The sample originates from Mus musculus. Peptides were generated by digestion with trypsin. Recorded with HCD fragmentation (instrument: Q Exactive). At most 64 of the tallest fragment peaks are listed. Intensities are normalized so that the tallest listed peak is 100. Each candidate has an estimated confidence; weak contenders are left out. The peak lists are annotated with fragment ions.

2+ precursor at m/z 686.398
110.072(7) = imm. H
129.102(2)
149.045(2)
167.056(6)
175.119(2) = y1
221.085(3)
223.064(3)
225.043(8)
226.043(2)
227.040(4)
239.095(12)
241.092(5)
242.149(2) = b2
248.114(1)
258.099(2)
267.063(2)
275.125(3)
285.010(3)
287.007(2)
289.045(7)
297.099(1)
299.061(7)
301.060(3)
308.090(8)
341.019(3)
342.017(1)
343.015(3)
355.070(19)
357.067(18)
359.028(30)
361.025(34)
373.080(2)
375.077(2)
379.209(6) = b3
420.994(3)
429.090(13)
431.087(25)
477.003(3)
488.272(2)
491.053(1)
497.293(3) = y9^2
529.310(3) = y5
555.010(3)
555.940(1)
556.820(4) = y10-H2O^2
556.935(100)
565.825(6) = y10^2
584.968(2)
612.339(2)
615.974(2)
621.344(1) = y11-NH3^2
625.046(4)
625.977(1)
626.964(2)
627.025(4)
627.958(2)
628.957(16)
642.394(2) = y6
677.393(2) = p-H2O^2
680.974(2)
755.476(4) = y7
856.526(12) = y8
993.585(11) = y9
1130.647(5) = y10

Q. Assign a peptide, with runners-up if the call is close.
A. IQHHTLLASPVR
Probability: 0.99
Could also be: nothing close

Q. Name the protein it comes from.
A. Alpha-2-macroglobulin (A2M, Q7SIH1, Bos taurus), residues 699 to 710.

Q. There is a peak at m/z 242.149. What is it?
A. Peak at m/z 242.149, assigned b2: the first 2 residues (IQ), charge 1+.